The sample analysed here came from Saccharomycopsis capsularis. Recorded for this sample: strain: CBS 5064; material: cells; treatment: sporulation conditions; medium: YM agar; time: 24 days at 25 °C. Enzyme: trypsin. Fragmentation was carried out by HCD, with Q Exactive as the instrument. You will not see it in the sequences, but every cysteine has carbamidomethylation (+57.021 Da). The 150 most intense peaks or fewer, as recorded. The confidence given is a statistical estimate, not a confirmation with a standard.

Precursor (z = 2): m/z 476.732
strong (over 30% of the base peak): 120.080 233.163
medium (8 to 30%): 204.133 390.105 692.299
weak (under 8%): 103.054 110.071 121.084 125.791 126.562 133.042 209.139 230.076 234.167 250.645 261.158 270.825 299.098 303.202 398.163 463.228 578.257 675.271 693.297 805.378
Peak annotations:
120.080: immonium F
121.084: immonium F isotope
133.042: immonium C(cam)
204.133: y2
230.076: int. ND
233.163: a2
234.167: a2 isotope
261.158: b2
303.202: y3
390.105: int. NDC
463.228: y4
578.257: y5
675.271: y6-NH3
692.299: y6
693.297: y6 isotope
805.378: y7
Candidates, best first:
- FLNDCVGK	high, 99%
PTMs: only the fixed ones; Theoretical neutral mass: 951.4484 Da; Backbone bonds with an ion: 6 of 7; Source protein: Phosphoglycerate kinase (DASC09_031200, A0AAV5QN90); Peptide ends: one end was not made by the enzyme; Residues the ladder does not order: G7-K8